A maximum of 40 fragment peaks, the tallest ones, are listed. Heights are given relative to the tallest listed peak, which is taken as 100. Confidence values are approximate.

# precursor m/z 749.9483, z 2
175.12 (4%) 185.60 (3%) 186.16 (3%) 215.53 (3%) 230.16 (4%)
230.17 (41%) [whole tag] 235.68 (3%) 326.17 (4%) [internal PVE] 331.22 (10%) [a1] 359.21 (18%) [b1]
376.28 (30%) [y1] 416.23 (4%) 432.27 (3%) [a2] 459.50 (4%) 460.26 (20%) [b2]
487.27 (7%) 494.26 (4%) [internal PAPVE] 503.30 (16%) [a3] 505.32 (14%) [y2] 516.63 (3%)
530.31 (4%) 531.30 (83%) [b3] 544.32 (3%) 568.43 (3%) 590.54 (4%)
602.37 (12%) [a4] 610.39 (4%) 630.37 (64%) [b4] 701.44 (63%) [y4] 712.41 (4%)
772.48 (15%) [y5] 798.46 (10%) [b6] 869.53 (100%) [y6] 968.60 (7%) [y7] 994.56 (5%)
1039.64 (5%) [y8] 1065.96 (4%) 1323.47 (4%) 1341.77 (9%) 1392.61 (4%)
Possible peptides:
* (tmt)-ETAVPAPVEK(tmt)	very high
PTMs: a TMT 6/10/11-plex tag on the N-terminus and a TMT 6/10/11-plex tag on K10; Formula: C62[13C]8H117N13[15N]2O20; Error: +0.8 ppm; Backbone bonds with an ion: 8 of 9; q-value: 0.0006; Protein: H1.5 linker histone, cluster member (H1-5, A0A8C0P557); Residues: 8-17; Species: Canis lupus; Order not fixed by the main ion series: P7-V8

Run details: Sample species: Canis lupus familiaris. APEX2 biotin-phenol labelling, SP3 digestion with trypsin, TMT10plex labelling, high-pH fractionation into 6 fractions, nanoLC on Orbitrap Fusion Lumos, data-dependent acquisition. Sample conditions: strain: MDCK-II. The sample was digested using trypsin. The measurements were made on Orbitrap Fusion Lumos.